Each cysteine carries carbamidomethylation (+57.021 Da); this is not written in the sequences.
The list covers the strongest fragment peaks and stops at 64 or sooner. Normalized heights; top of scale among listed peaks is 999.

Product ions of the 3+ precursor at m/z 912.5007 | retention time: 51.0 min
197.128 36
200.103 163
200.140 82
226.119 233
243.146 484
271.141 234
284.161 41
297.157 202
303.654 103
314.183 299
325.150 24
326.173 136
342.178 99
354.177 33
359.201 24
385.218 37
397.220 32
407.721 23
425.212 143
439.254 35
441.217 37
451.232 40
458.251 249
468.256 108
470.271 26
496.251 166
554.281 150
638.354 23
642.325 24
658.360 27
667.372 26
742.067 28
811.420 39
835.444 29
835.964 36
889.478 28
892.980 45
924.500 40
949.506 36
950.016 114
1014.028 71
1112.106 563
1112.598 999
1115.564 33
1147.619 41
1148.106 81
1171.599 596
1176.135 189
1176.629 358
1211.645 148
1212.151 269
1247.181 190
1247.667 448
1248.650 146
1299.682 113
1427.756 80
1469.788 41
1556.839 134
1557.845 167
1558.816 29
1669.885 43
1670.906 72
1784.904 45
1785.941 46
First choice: AK[+43.0058]AAGAPVEVDIGALKPGEM[+15.9949]LTVPWR
How sure: low
Observed mass: 2734.480 Da
Fragment matches: 200.103: internal-AAG | 226.119: b2-NH3 | 243.146: b2 | 271.141: internal-AAGA | 297.157: b3-NH3 | 314.183: b3 | 326.173: internal-PVE | 385.218: b4 | 425.212: b5-NH3 | 441.217: y3-NH3 | 451.232: y7-NH3²⁺ | 458.251: y3 | 496.251: b6-NH3 | 658.360: y5 | 835.964: b18-H2O²⁺ | 949.506: y17²⁺ | 1014.028: y18²⁺ | 1112.106: y20²⁺ | 1112.598: y20²⁺ iso1 | 1147.619: y21²⁺ | 1176.135: y22²⁺ | 1176.629: y22²⁺ iso1 | 1211.645: y23²⁺ | 1212.151: y23²⁺ iso1 | 1247.181: y24²⁺ | 1670.906: b18-H2O

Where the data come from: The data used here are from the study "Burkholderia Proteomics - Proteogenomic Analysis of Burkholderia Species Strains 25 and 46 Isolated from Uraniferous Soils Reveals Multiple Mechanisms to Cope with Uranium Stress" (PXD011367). The sample was taken from Burkholderia sp. H5.7(2011). Protein cleavage by trypsin. Mass spectrometer used: Q Exactive.